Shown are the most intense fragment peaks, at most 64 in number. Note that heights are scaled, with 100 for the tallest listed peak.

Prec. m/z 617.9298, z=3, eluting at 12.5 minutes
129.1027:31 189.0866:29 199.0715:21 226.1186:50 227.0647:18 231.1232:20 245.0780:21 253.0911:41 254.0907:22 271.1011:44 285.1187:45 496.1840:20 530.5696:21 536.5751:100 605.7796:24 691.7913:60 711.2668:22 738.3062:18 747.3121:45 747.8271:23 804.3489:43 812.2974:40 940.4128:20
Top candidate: EDPQGDAAQKTDTSHHD
How sure: highly likely, 90%
Other possibilities: n/a
Mods: none
Chemical formula: C73H110N24O33
Monoisotopic mass: 1850.7667 Da
Precursor error: +0.5 ppm
Bonds covered: 6 of 16
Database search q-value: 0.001
Observed mass: 1850.768 Da
Residues the ladder does not order: E1-D2, P3-Q4, G5-D6, A7-Q9, K10-T11, D12-H15, H16-D17
Peak annotations:
129.1027 31 unknown
189.0866 29 internal TS
199.0715 21 unknown
226.1186 50 internal PQ
227.0647 18 b2-H2O
231.1232 20 unknown
245.0780 21 b2
253.0911 41 y2-H2O
254.0907 22 unknown
271.1011 44 y2
285.1187 45 unknown
496.1840 20 unknown
530.5696 21 unknown
536.5751 100 y15(3+)
605.7796 24 y11(2+)
691.7913 60 y13(2+)
711.2668 22 y6
738.3062 18 unknown
747.3121 45 y14-NH3(2+)
747.8271 23 unknown
804.3489 43 y15(2+)
812.2974 40 unknown
940.4128 20 y8

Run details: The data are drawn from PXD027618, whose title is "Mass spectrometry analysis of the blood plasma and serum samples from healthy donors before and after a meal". The specimen is from Homo sapiens. Sample conditions: material: blood serum; clinical group: healthy; extract: endogenous peptides (below 10 kDa ultrafiltrate, C18 desalted). The analysis was done without digesting the sample with a protease. Acquired on Q Exactive HF.